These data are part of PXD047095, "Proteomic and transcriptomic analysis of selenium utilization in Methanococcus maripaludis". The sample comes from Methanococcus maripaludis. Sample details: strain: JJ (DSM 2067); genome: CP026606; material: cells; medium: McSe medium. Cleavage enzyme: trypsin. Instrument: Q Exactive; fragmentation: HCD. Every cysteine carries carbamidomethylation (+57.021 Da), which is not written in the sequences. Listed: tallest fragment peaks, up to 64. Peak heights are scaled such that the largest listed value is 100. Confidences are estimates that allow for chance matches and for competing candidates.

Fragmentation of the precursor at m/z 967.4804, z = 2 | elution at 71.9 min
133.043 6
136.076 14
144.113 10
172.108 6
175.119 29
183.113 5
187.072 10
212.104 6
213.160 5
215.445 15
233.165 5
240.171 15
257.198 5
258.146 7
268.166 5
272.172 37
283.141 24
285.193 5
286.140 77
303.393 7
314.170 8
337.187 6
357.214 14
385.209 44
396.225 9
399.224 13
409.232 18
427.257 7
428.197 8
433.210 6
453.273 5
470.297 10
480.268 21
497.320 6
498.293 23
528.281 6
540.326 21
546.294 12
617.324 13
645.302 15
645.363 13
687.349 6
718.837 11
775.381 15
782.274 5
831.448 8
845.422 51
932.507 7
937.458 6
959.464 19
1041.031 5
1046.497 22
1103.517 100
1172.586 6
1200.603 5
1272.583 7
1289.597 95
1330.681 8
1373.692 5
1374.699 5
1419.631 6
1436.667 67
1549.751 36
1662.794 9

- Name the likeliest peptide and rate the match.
  1. ADVVLFWGSNPMHAHPR, firm, 99%

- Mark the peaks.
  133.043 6 unassigned
136.076 14 unassigned
144.113 10 unassigned
172.108 6 unassigned
175.119 29 y1
183.113 5 unassigned
187.072 10 b2
212.104 6 internal NP
213.160 5 internal VL
215.445 15 unassigned
233.165 5 unassigned
240.171 15 unassigned
257.198 5 unassigned
258.146 7 a3
268.166 5 unassigned
272.172 37 y2
283.141 24 unassigned
285.193 5 unassigned
286.140 77 b3
303.393 7 unassigned
314.170 8 internal DVV
337.187 6 unassigned
357.214 14 a4
385.209 44 b4
396.225 9 unassigned
399.224 13 unassigned
409.232 18 y3
427.257 7 internal DVVL
428.197 8 unassigned
433.210 6 unassigned
453.273 5 unassigned
470.297 10 a5
480.268 21 y4
497.320 6 unassigned
498.293 23 b5
528.281 6 unassigned
540.326 21 unassigned
546.294 12 unassigned
617.324 13 y5
645.302 15 y11++
645.363 13 b6
687.349 6 unassigned
718.837 11 y12++
775.381 15 y13++
782.274 5 unassigned
831.448 8 b7
845.422 51 y7
932.507 7 unassigned
937.458 6 unassigned
959.464 19 y8
1041.031 5 unassigned
1046.497 22 y9
1103.517 100 y10
1172.586 6 unassigned
1200.603 5 unassigned
1272.583 7 y11-NH3
1289.597 95 y11
1330.681 8 unassigned
1373.692 5 unassigned
1374.699 5 unassigned
1419.631 6 y12-NH3
1436.667 67 y12
1549.751 36 y13
1662.794 9 b15

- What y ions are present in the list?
  y1, y2, y3, y4, y5, y7, y8, y9, y10, y11, y12 and y13.